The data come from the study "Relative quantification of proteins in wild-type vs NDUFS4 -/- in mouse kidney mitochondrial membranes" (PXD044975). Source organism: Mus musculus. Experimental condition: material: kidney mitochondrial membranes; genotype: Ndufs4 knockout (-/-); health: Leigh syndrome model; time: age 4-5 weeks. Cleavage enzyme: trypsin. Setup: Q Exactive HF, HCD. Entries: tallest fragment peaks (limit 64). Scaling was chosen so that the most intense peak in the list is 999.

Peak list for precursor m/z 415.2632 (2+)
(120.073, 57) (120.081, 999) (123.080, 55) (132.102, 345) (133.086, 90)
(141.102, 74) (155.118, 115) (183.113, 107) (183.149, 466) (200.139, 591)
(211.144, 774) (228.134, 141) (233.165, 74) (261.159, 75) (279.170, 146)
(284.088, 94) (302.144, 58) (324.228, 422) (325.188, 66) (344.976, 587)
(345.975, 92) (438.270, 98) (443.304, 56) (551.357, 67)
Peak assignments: 120.081 is F immonium, 132.102 is y1, 183.149 is internal IP-CO, 200.139 is a2, 211.144 is internal IP, 228.134 is b2, 261.159 is y2-H2O, 279.170 is y2, 324.228 is internal IPL, 325.188 is b3, 438.270 is b4, 551.357 is b5
ID: NIPLLFL
Match probability: 0.95
Modifications: none | Molecular formula: C42H68N8O9 | Mass error: +1.1 ppm | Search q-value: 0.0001 | Cleavage: one end was not made by the enzyme | Order not shown by the fragments: N1-I2